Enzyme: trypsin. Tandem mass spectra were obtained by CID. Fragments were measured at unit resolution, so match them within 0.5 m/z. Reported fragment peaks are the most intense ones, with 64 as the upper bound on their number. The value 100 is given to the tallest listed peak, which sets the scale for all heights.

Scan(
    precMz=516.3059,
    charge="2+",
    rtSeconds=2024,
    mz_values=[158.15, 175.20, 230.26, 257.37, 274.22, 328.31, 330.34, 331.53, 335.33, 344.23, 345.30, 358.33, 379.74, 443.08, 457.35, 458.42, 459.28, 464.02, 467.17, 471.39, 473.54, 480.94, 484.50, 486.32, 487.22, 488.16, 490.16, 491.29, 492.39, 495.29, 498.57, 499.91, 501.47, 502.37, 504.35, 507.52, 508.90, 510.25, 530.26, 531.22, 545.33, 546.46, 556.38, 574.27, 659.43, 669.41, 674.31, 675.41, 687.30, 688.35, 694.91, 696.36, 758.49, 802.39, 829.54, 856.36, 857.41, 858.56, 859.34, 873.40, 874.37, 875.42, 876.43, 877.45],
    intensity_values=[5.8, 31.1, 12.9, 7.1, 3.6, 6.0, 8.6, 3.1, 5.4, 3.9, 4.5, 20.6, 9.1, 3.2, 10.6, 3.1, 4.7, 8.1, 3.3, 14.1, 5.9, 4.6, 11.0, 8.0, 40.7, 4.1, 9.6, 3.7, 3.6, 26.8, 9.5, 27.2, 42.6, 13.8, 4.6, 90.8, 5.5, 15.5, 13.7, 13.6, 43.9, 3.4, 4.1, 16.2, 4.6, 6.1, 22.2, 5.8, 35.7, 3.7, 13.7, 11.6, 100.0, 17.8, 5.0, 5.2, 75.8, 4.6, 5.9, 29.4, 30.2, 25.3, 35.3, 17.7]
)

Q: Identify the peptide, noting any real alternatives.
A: [+229.1629]-QESIAVR
Posterior probability: 0.99
Lower-ranked matches: none

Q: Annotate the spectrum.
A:
* 758.49 = b5
* 507.52 = parent-H2O++
* 857.41 = b6
* 545.33 = y5
* 487.22 = b2
* 687.30 = b4
* 175.20 = y1
* 674.31 = y6
* 358.33 = b1
* 574.27 = b3
* 330.34 = a1
* 669.41 = b4-H2O
* 158.15 = y1-NH3
* 675.41 = y6 isotope
* 829.54 = a6
* 459.28 = a2
* 858.56 = b6 isotope
* 659.43 = a4
* 345.30 = y3
* 556.38 = b3-H2O
* 488.16 = b2 isotope
* 688.35 = b4 isotope
* 274.22 = y2